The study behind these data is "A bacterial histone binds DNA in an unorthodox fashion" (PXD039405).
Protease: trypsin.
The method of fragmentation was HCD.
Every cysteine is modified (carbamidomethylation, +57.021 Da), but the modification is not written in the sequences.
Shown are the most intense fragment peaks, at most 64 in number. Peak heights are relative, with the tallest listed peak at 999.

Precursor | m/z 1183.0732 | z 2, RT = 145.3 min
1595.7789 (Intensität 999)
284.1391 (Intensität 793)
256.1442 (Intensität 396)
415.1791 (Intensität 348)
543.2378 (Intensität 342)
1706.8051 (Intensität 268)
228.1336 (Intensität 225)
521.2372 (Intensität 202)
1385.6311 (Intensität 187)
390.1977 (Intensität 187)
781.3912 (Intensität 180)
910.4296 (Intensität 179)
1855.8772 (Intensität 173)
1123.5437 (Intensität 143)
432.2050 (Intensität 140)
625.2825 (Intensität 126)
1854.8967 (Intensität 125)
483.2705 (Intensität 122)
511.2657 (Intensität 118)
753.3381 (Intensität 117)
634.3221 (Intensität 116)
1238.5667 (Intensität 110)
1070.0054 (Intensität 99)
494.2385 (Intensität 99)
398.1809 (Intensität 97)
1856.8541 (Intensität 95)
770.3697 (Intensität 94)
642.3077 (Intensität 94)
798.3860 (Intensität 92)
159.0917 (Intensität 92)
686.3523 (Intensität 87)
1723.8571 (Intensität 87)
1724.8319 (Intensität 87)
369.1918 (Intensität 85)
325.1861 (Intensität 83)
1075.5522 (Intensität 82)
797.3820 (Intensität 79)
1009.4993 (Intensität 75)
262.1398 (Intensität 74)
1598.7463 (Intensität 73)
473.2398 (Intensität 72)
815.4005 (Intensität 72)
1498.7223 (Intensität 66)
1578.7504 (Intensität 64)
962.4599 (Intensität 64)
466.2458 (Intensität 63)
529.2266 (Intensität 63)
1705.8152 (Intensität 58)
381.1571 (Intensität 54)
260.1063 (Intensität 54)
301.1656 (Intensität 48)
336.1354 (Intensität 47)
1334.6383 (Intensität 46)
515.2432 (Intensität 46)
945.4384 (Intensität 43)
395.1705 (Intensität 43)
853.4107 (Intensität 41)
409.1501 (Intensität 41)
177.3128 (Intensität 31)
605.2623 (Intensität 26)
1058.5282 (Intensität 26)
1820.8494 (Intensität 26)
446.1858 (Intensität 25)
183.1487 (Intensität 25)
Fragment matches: y2 262.1398, y4 390.1977, y5 521.2372, y6 634.3221, y7 781.3912, y8 910.4296, y9 1009.4993, y10 1123.5437, y11 1238.5667, y12 1385.6311, y13 1498.7223, y14 1595.7789, y14²⁺ 798.3860, b2 228.1336, b3 325.1861, b4 511.2657, b5 642.3077, b6 770.3697, y14-NH3 1578.7504, y15-H2O 1705.8152, y15-NH3 1706.8051, y15-H2O²⁺ 853.4107, b4-NH3 494.2385, b5-NH3 625.2825, b6-NH3 753.3381, a4 483.2705, internal-PW-CO 256.1442, internal-MQ 260.1063, internal-PW 284.1391, internal-NPW 398.1809, internal-PWM 415.1791, internal-WMQ 446.1858, internal-PIFD 473.2398, internal-PWMQ 543.2378, internal-PIFDNV 686.3523, imm(W) 159.0917
Possible peptides:
  LNPWMQPIFDNVEFLMGADK - secure, 99%
Intensity explained: 77%; Order not fixed by the main ion series: L1-N2, G17-A18, D19-K20